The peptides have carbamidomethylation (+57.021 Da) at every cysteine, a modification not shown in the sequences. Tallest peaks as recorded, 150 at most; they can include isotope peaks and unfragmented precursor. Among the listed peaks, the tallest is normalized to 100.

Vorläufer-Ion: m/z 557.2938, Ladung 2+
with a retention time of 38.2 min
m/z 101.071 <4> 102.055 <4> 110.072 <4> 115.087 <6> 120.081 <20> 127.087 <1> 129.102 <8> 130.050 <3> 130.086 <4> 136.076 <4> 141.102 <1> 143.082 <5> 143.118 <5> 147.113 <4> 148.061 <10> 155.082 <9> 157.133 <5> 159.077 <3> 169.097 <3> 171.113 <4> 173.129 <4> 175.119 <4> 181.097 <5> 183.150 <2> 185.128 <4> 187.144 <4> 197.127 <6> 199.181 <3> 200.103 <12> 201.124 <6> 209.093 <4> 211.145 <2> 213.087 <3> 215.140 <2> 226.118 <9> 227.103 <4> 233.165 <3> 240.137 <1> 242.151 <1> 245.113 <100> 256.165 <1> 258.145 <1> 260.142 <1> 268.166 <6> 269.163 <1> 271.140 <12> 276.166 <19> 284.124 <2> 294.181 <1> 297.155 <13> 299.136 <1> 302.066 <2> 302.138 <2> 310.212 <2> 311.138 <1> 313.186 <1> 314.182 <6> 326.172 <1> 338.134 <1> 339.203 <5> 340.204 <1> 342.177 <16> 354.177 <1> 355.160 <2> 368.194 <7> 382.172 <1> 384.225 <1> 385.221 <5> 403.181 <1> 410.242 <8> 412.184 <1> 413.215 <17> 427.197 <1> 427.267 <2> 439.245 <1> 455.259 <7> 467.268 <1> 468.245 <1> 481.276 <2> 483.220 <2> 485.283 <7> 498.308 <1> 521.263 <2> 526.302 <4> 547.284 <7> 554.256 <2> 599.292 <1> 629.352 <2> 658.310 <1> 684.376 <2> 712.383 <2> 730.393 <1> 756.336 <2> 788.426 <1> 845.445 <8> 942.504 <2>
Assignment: AAGAAAIITEPE 99%
Molecular formula: C48H80N12O18
Monoisotopic mass: 1112.5714 Da
Share of listed intensity explained: 42%
Bonds covered: 8 of 11
From protein: Protein RCC2 (Rcc2, Q8BK67)
Protein positions: 76-87
Protein's organism: Mus musculus
Neutral mass: 1112.573 Da
Interpreted peaks:
| m/z | ion |
|---|---|
| 102.055 | imm. E |
| 115.087 | a2+ |
| 130.050 | y1-H2O+ |
| 143.082 | b2+ |
| 148.061 | y1+ |
| 200.103 | b3+ |
| 227.103 | y2-H2O+ |
| 245.113 | y2+ |
| 256.165 | internal AAI |
| 271.140 | b4+ |
| 314.182 | a5+ |
| 342.177 | b5+ |
| 385.221 | a6+ |
| 413.215 | b6+ |
| 498.308 | a7+ |
| 526.302 | b7+ |

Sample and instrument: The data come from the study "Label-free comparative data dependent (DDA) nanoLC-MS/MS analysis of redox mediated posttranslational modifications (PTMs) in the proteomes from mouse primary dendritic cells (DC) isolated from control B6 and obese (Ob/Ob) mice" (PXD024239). Sample source (organism): Mus musculus. Digestion enzyme: trypsin. Spectra from Q Exactive HF.